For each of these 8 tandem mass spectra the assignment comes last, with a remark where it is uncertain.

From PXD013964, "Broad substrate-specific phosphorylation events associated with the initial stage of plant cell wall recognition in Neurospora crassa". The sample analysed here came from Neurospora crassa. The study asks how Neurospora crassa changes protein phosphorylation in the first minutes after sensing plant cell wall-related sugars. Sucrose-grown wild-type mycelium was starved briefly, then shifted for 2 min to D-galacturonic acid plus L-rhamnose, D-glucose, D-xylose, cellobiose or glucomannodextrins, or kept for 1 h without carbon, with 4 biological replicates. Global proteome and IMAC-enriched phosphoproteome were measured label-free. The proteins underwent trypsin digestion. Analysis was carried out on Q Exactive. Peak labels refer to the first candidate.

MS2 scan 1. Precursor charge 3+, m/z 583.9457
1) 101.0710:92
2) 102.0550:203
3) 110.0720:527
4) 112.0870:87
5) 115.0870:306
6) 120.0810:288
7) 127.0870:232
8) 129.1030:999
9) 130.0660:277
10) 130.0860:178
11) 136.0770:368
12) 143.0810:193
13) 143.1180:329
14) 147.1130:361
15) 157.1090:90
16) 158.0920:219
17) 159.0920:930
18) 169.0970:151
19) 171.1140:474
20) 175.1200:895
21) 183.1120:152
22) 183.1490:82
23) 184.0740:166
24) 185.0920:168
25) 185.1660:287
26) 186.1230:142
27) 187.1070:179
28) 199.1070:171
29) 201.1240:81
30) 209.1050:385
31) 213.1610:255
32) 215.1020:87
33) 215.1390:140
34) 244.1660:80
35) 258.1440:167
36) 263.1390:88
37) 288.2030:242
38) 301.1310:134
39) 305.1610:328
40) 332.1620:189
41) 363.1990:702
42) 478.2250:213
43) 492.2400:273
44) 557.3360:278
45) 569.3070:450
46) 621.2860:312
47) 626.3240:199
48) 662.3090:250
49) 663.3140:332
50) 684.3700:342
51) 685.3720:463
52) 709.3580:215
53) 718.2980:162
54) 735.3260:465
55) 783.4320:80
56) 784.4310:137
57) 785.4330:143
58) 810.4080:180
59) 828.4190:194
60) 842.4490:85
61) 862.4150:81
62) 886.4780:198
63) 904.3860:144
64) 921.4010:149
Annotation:
159.0920,immonium W
175.1200,y1+
363.1990,y3+
735.3260,y6+
569.3070,b5+
621.2860,y5+
492.2400,y4+
127.0870,b2-NH3++
158.0920,y1-NH3+
709.3580,b7-H2O+
102.0550,immonium E
626.3240,b6+
828.4190,b8+
810.4080,b8-H2O+
718.2980,y6-NH3+
921.4010,y7+
904.3860,y7-NH3+
157.1090,y1-H2O+
112.0870,immonium R-NH3
Best hit: RLPSDGTTWNEETSR as its M+1 isotope [firm, 99%]
Mods: none
Measured neutral mass: 1748.815 Da (M+1 peak)
Order taken from the database: R1-D5, T13-S14

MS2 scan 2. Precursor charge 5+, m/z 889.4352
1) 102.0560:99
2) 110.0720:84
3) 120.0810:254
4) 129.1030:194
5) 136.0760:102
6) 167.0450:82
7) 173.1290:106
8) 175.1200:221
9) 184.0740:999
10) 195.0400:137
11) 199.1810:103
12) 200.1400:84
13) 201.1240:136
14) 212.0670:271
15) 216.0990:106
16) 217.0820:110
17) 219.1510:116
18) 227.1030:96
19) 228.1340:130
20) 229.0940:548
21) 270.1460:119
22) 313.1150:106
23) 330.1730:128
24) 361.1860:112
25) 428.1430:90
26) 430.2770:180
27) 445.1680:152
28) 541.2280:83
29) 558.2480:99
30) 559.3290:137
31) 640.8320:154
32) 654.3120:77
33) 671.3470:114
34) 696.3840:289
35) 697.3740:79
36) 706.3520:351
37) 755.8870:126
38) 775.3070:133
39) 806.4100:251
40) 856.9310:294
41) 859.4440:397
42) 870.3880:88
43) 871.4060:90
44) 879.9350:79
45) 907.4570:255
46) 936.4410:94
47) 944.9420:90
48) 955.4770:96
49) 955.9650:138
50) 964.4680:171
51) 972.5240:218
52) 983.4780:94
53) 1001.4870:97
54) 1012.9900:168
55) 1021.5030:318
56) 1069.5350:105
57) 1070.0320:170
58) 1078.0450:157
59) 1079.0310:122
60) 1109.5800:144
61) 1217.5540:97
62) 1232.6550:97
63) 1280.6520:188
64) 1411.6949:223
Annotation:
229.0940,b2+
859.4440,y7+
706.3520,y12++
1021.5030,y18++
856.9310,y15++
696.3840,y6+
212.0670,b2-NH3+
907.4570,y16++
806.4100,y14++
1411.6949,y12+
175.1200,y1+
972.5240,y8+
1280.6520,y11+
430.2770,y4+
964.4680,y17++
1070.0320,y19-NH3++ isotope
1012.9900,y18-NH3++
1078.0450,y19++
640.8320,y11++
445.1680,b4+
1109.5800,y9+
955.9650,y17-NH3++
559.3290,y5+
201.1240,int LS
228.1340,int LN
755.8870,y13++
1079.0310,b20-H2O++
671.3470,b6+
217.0820,int TD
216.0990,int NT
173.1290,int LS-CO
313.1150,b3-NH3+
1069.5350,y19-NH3++
136.0760,immonium Y
102.0560,immonium E
558.2480,b5+
955.4770,y17-H2O++
983.4780,b9-NH3+
871.4060,b16-NH3++
428.1430,b4-NH3+
870.3880,b8-NH3+
110.0720,immonium H
200.1400,int LN-CO
541.2280,b5-NH3+
879.9350,b16++
654.3120,b6-NH3+
Best hit: NNTDLLSEILADKSDEEISSLLNNTTTVMGNHLYHEAALR as its M+1 isotope [good, 95%]
Mods: none
Measured neutral mass: 4442.140 Da (M+1 peak)
Order taken from the database: T3-D4, S7-E16, E17-L21, G30-N31, A37-L39

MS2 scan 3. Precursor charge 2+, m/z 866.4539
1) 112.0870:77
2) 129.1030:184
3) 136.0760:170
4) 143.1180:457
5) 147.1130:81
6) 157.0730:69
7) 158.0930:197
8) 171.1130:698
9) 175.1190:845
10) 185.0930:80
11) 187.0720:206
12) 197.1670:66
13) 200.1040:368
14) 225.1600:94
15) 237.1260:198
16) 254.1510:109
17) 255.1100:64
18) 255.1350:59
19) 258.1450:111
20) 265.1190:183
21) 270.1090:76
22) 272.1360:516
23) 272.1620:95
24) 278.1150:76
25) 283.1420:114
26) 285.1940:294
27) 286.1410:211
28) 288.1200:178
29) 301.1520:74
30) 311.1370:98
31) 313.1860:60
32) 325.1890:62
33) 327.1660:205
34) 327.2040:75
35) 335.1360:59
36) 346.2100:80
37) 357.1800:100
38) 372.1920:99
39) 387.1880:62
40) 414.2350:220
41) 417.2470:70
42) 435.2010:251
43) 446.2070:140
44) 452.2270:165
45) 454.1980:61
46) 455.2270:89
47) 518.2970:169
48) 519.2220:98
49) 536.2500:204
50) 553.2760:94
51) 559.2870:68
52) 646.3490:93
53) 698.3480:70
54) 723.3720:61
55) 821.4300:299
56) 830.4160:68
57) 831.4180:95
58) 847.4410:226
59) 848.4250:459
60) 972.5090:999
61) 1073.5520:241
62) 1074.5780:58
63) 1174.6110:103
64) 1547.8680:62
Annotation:
972.5090,y9+
171.1130,b2+
143.1180,a2+
1073.5520,y10+
286.1410,int VGE
327.1660,int PTQ
129.1030,y1-H2O+
288.1200,int GET
518.2970,y5+
283.1420,int QTA-H2O
258.1450,y2-NH3+
1174.6110,y11+
357.1800,int AVGE
646.3490,y6+
455.2270,int PTQQ
147.1130,y1+
346.2100,y3+
270.1090,int GET-H2O
327.2040,b4+
301.1520,int QTA
417.2470,y4+
387.1880,int VGET
Best hit: VAVGETTTPTQQTAAQK as its M+1 isotope [firm, 99%]
Mods: none
Measured neutral mass: 1730.893 Da (M+1 peak)
Order taken from the database: V1-A2, V3-G4, E5-T6, P9-Q11, A15-Q16

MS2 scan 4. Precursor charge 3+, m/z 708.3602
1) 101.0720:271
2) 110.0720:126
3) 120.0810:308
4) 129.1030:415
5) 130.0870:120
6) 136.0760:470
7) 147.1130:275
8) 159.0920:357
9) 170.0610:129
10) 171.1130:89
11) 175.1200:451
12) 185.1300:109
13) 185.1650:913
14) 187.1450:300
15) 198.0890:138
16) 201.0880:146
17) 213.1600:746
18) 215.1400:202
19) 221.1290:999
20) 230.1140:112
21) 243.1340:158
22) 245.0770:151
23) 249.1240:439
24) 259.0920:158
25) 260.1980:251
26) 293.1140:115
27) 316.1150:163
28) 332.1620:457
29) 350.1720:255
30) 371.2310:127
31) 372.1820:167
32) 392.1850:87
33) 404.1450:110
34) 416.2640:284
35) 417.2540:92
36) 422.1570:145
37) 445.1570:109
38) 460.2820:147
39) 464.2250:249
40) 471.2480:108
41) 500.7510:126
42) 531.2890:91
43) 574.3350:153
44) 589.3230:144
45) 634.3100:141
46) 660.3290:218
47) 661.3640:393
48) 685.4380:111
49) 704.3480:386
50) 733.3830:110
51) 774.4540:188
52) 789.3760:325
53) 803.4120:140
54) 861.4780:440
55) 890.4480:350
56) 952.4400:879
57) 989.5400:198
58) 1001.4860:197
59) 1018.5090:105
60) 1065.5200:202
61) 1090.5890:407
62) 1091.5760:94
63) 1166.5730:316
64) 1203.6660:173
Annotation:
185.1650,a2+
213.1600,b2+
136.0760,immonium Y
129.1030,y1-H2O+
704.3480,y6+
890.4480,y8+
147.1130,y1+
101.0720,immonium Q
260.1980,y2+
1001.4860,y9-NH3+
316.1150,int DEA
460.2820,y4+
422.1570,int EEY
589.3230,y5+
634.3100,b5+
803.4120,y7+
371.2310,y3-H2O+
500.7510,y9-H2O++
130.0870,y1-NH3+
733.3830,b6+
404.1450,int EEY-H2O
445.1570,int DEAE
471.2480,b4+
1018.5090,y9+
392.1850,int EYV
Best hit: VLEEYVAGSGVQSVDEAELK as its M+1 isotope [firm, 99%]
Mods: none
Measured neutral mass: 2122.059 Da (M+1 peak)
Order taken from the database: V1-L2, A7-V11, A17-E18

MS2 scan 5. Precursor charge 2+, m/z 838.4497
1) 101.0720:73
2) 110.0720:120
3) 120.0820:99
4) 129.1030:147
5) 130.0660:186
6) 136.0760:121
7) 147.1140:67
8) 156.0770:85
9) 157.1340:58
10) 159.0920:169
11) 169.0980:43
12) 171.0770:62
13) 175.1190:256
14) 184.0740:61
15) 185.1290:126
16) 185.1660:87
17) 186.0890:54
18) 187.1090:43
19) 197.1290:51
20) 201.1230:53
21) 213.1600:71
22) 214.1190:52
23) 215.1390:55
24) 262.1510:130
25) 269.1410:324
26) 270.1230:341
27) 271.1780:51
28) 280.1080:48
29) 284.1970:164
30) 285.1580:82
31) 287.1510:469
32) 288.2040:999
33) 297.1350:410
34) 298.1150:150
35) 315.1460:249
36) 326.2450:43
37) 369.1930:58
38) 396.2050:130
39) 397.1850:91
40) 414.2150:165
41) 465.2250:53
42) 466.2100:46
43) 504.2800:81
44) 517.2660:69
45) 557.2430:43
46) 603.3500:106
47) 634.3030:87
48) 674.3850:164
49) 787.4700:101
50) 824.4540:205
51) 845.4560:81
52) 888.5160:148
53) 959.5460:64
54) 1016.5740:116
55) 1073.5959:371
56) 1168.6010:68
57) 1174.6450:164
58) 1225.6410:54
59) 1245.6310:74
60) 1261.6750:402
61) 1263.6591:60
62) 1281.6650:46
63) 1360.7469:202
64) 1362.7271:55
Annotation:
288.2040,y2+
287.1510,a2+
297.1350,b2-H2O+
1261.6750,y13+
1073.5959,y11+
175.1190,y1+
315.1460,b2+
1360.7469,y14+
159.0920,immonium W
414.2150,b3+
674.3850,y6+
1174.6450,y12+
284.1970,int LAV
888.5160,y8+
396.2050,b3-H2O+
185.1290,int LA
1016.5740,y10+
603.3500,y5+
787.4700,y7+
397.1850,b3-NH3+
504.2800,y4+
101.0720,a1+
959.5460,y9+
157.1340,int LA-CO
215.1390,int TL
186.0890,int GGA
201.1230,int VT
197.1290,int TL-H2O
271.1780,y2-NH3+
187.1090,int VS
169.0980,int VS-H2O
Best hit: QWVSTGGATLAVTDLR as its M+1 isotope [firm, 99%]
Mods: none
Measured neutral mass: 1674.885 Da (M+1 peak)
Order taken from the database: Q1-W2, T13-D14

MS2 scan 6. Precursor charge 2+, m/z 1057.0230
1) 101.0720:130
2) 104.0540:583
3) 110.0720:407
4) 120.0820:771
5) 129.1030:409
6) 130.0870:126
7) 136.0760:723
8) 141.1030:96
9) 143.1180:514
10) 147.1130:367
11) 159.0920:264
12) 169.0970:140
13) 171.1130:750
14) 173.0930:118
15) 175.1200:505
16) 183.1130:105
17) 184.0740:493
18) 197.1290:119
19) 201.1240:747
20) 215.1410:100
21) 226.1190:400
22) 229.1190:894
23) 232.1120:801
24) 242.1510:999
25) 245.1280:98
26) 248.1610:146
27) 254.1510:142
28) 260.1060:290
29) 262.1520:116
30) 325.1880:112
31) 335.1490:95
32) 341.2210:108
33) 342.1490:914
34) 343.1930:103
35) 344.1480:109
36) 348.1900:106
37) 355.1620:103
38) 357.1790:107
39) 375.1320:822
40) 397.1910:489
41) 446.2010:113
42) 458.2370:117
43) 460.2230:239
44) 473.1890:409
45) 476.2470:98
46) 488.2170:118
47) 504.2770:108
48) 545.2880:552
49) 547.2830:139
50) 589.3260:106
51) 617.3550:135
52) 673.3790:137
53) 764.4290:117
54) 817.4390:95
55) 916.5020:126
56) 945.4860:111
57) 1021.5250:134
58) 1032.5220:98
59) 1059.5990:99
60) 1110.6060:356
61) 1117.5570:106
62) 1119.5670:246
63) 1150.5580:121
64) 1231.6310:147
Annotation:
242.1510,b3+
120.0820,immonium F
171.1130,b2+
143.1180,a2+
175.1200,y1+
617.3550,y5+
1021.5250,y8+
101.0720,immonium Q
1150.5580,y9+
764.4290,y6+
262.1520,y2+
504.2770,y4+
341.2210,b4+
245.1280,y2-NH3+
Best hit: GLAVFSEEEEQEFLELSR as its M+1 isotope [good, 90%]
Mods: none
Measured neutral mass: 2112.031 Da (M+1 peak)
Order taken from the database: G1-L2, F5-E9, Q11-E12, E15-L16

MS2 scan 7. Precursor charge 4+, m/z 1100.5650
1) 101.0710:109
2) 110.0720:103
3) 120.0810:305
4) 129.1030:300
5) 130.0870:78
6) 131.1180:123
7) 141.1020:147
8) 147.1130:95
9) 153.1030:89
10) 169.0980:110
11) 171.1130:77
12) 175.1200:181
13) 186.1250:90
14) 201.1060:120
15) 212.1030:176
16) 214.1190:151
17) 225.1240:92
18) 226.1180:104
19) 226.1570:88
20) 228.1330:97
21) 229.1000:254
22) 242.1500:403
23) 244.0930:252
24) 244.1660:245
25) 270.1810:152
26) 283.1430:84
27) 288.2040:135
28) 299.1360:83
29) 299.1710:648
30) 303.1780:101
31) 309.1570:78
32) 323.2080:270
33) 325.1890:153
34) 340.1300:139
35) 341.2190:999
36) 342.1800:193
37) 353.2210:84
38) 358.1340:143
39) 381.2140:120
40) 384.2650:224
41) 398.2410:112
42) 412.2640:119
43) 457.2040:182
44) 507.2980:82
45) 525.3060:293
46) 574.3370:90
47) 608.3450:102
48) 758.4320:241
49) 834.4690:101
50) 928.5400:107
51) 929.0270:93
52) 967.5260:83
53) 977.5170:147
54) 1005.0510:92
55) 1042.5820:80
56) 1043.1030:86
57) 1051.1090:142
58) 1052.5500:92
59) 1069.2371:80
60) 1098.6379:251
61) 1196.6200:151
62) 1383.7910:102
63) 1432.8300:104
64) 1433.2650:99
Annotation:
341.2190,y3+
299.1710,b3+
242.1500,b2+
129.1030,y1-H2O+
525.3060,y5+
323.2080,y3-H2O+
1098.6379,y11-H3PO4+
244.1660,y2+
342.1800,int NVQ
457.2040,int VNEN
325.1890,int VQP
270.1810,int GLV
1196.6200,y11+
977.5170,y18-H3PO4++
358.1340,int NEN
398.2410,int QGLV
101.0710,immonium Q
608.3450,b6-NH3+
147.1130,y1+
225.1240,b2-NH3+
226.1570,y2-H2O+
967.5260,b9+
507.2980,y5-H2O+
130.0870,y1-NH3+
171.1130,y3++
Best hit: LQGLVNENVQPMLPN[Deamidated]LSELGAKPPQRPVT[Phospho]PPKAPT[Phospho]PSPPK as its M+1 isotope [speculative, 25%] or LQGLVNENVQPMLPNLSELGAKPPQRPVT[Phospho]PPKAPT[Phospho]PSPPK as its M+2 isotope [speculative, 20%] or LQGLVNENVQ[Deamidated]PMLPNLSELGAKPPQRPVT[Phospho]PPKAPT[Phospho]PSPPK as its M+1 isotope [speculative, 5%]
A deamidated peptide is hard to tell from a heavier isotope of the unmodified one.
Measured neutral mass: 4398.231 Da (M+1 peak)

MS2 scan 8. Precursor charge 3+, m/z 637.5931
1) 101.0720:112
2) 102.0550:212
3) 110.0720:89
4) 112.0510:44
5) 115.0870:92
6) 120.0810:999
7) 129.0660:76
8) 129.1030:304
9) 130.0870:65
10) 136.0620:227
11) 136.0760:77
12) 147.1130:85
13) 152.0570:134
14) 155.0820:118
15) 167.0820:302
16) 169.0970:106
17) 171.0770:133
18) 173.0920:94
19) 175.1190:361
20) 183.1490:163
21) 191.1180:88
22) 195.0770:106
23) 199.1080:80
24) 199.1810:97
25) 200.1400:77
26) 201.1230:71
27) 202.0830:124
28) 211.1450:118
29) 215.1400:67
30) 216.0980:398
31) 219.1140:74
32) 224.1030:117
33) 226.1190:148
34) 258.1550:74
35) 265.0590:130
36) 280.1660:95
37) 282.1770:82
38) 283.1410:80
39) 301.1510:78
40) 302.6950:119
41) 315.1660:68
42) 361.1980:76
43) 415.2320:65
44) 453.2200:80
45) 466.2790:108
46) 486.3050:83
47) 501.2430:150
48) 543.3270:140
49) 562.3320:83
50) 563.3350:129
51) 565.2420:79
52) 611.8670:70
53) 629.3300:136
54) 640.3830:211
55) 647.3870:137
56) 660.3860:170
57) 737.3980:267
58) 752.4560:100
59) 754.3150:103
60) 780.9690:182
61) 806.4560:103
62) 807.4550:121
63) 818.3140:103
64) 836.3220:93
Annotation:
120.0810,immonium F
216.0980,b2+
175.1190,y1+
102.0550,immonium E
501.2430,y4-CH4SO+
629.3300,b6+
836.3220,y7-H3PO4+
283.1410,int SNV-H2O
565.2420,y4+
301.1510,int SNV
258.1550,y2-CH4SO+
315.1660,int NLS
Best hit: TNLSNVFAES[Phospho]SDNEM[Oxidation]R as its M+1 isotope [tentative, 40%] or TNLSNVFAESS[Phospho]DNEM[Oxidation]R as its M+1 isotope [speculative, 25%]
Localization is not certain.
Measured neutral mass: 1909.757 Da (M+1 peak)